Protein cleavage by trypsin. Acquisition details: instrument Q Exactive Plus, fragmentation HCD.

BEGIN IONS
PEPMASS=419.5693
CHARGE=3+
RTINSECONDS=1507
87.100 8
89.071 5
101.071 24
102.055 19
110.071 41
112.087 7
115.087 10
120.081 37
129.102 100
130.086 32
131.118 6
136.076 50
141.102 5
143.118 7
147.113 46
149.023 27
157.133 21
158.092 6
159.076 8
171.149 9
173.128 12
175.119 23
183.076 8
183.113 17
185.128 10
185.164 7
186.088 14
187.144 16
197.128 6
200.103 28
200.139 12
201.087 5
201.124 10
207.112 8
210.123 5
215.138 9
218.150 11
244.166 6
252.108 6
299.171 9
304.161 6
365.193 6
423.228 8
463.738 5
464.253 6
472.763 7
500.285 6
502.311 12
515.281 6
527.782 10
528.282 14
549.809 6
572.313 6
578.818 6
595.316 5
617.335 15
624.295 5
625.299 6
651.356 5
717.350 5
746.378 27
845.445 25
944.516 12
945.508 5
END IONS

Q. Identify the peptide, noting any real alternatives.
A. IAQVVQ(deam)DQARK
Reliability: near certain

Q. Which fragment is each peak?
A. 101.07 -> Imm-Q | 112.09 -> Imm-R-17 | 129.10 -> y1-18 | 130.09 -> y1-17 | 147.11 -> y1 | 157.13 -> a2 | 185.13 -> b2 | 299.17 -> internal-AQV | 423.23 -> y7^2 | 464.25 -> y8-17^2 | 472.76 -> y8^2 | 502.31 -> y4 | 527.78 -> y9-18^2 | 528.28 -> y9-17^2 | 572.31 -> y10^2 | 617.34 -> y5 | 746.38 -> y6 | 845.45 -> y7 | 944.52 -> y8

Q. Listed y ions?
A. y1, y4, y5, y6, y7, y8 and y10.